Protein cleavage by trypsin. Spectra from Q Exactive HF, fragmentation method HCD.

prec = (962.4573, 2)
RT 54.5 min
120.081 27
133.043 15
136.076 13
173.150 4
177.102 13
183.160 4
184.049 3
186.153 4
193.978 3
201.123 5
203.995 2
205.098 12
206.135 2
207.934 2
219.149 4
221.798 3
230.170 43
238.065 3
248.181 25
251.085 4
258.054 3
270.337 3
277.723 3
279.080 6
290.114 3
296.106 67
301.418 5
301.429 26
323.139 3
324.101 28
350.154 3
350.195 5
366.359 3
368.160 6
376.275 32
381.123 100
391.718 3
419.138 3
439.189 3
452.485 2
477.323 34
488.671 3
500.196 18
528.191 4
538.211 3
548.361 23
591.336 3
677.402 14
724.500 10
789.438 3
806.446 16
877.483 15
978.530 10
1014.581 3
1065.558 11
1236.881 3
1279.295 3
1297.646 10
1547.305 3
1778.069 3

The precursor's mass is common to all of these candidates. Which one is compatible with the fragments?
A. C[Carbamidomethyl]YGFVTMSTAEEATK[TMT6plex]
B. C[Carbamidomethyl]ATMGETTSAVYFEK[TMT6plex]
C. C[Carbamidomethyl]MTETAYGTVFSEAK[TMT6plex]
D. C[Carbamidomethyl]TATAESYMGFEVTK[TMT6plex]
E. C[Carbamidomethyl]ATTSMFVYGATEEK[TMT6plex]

Result: A, C[Carbamidomethyl]YGFVTMSTAEEATK[TMT6plex]. Ion matches (b and y): 12 for A, 1 for B, 1 for C, 2 for D and 2 for E.

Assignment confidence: 99%
Labelled peaks: 381.123 (b3) | 296.106 (a2) | 230.170 (cleaved tag) | 477.323 (y2) | 376.275 (y1) | 324.101 (b2) | 120.081 (imm F) | 548.361 (y3) | 500.196 (a4) | 806.446 (y5) | 133.043 (a1) | 877.483 (y6) | 677.402 (y4) | 177.102 (int GF-CO) | 136.076 (imm Y) | 205.098 (int GF) | 1065.558 (y8) | 978.530 (y7) | 1297.646 (y10) | 368.160 (int YGF) | 201.123 (int VT) | 528.191 (b4)